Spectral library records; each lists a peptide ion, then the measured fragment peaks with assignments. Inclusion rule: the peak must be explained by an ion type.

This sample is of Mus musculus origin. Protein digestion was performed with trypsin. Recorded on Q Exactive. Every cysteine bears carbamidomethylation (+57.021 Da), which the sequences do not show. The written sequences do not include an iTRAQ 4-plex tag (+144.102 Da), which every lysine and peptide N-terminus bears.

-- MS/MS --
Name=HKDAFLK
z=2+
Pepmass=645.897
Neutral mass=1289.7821
| mass | Intensity | annotation |
| ----- | ----- | ----- |
| 110.071 | 0.05 | imm(H) |
| 145.108 | 0.45 | intact tag |
| 291.215 | 1.00 | y1 |
| 404.298 | 0.13 | y2 |
| 459.269 | 0.05 | internal KDA |
| 505.317 | 0.05 | y6^2 |
| 551.370 | 0.04 | y3 |
| 622.406 | 0.10 | y4 |
| 669.393 | 0.11 | b3 |
| 737.432 | 0.08 | y5 |
| 740.431 | 0.05 | b4 |
| 859.509 | 0.05 | a5 |
| 887.500 | 0.05 | b5 |
| 1000.592 | 0.05 | b6 |
| 1009.634 | 0.08 | y6 |
Posterior probability: 0.99

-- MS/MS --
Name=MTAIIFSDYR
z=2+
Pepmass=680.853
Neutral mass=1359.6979
| mass | Intensity | annotation |
| ----- | ----- | ----- |
| 120.081 | 0.07 | imm(F) |
| 136.076 | 0.10 | imm(Y) |
| 145.108 | 0.16 | intact tag |
| 158.092 | 0.05 | y1-NH3 |
| 173.092 | 0.02 | internal TA |
| 175.119 | 0.18 | y1 |
| 227.175 | 0.02 | internal II |
| 233.165 | 0.02 | internal IF-CO |
| 248.155 | 0.06 | a1 |
| 261.160 | 0.02 | internal IF |
| 276.150 | 0.08 | b1 |
| 286.176 | 0.05 | internal TAI |
| 321.156 | 0.11 | y2-NH3 |
| 338.182 | 1.00 | y2 |
| 350.135 | 0.03 | internal FSD |
| 359.187 | 0.02 | b2-H2O |
| 377.197 | 0.08 | b2 |
| 399.260 | 0.02 | internal TAII |
| 420.239 | 0.05 | a3 |
| 430.225 | 0.06 | b3-H2O |
| 436.182 | 0.02 | y3-NH3 |
| 448.235 | 0.40 | b3 |
| 453.208 | 0.02 | y3 |
| 523.215 | 0.02 | y4-NH3 |
| 533.324 | 0.06 | a4 |
| 540.241 | 0.02 | y4 |
| 543.307 | 0.02 | b4-H2O |
| 561.319 | 0.23 | b4 |
| 670.283 | 0.03 | y5-NH3 |
| 674.403 | 0.10 | b5 |
| 687.310 | 0.07 | y5 |
| 800.394 | 0.15 | y6 |
| 913.478 | 0.09 | y7 |
| 984.515 | 0.10 | y8 |
| 1067.553 | 0.02 | y9-H2O |
| 1085.563 | 0.21 | y9 |
Posterior probability: 0.99

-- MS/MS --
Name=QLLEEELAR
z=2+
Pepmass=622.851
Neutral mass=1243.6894
| mass | Intensity | annotation |
| ----- | ----- | ----- |
| 101.071 | 0.11 | imm(Q) |
| 102.055 | 0.12 | imm(E) |
| 145.108 | 0.66 | intact tag |
| 158.092 | 0.18 | y1-NH3 |
| 175.119 | 0.86 | y1 |
| 229.129 | 0.14 | y2-NH3 |
| 245.172 | 0.19 | a1 |
| 246.156 | 0.14 | y2 |
| 273.167 | 0.67 | b1 |
| 359.240 | 0.32 | y3 |
| 386.252 | 0.33 | b2 |
| 488.283 | 0.28 | y4 |
| 499.336 | 0.25 | b3 |
| 614.341 | 0.24 | parent-NH3^2 |
| 617.325 | 0.36 | y5 |
| 628.380 | 0.16 | b4 |
| 746.368 | 0.36 | y6 |
| 757.423 | 0.20 | b5 |
| 859.453 | 0.52 | y7 |
| 869.437 | 0.13 | b6-NH3 |
| 886.465 | 0.25 | b6 |
| 972.536 | 1.00 | y8 |
Posterior probability: 0.99

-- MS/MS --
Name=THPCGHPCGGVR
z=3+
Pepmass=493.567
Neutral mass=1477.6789
| mass | Intensity | annotation |
| ----- | ----- | ----- |
| 110.071 | 0.76 | imm(H) |
| 145.109 | 0.15 | intact tag |
| 158.092 | 0.08 | y1-NH3 |
| 167.093 | 0.20 | internal GH-CO |
| 175.119 | 0.41 | y1 |
| 195.088 | 0.09 | internal GH |
| 218.161 | 0.09 | a1 |
| 230.096 | 0.14 | internal PC-CO |
| 235.119 | 0.09 | internal HP |
| 246.157 | 0.08 | b1 |
| 258.090 | 0.18 | internal PC |
| 275.081 | 0.04 | internal CGG |
| 315.112 | 0.12 | internal PCG |
| 323.160 | 0.22 | y6^2 |
| 355.219 | 0.07 | a2 |
| 365.206 | 0.07 | b2-H2O |
| 372.133 | 0.07 | internal PCGG |
| 383.216 | 0.28 | b2 |
| 388.230 | 0.21 | y4 |
| 452.170 | 0.09 | internal HPCG |
| 471.201 | 0.05 | internal PCGGV |
| 500.216 | 0.07 | y9^2 |
| 531.232 | 0.05 | y5-NH3 |
| 548.261 | 0.44 | y5 |
| 548.742 | 0.11 | y10^2 |
| 612.305 | 0.04 | a4 |
| 628.286 | 0.09 | y6-NH3 |
| 640.299 | 0.08 | b4 |
| 645.314 | 1.00 | y6 |
| 697.322 | 0.13 | b5 |
| 806.384 | 0.06 | a6 |
| 834.379 | 0.04 | b6 |
| 839.393 | 0.16 | y8 |
| 999.424 | 0.07 | y9 |
| 1096.476 | 0.23 | y10 |
Posterior probability: 0.99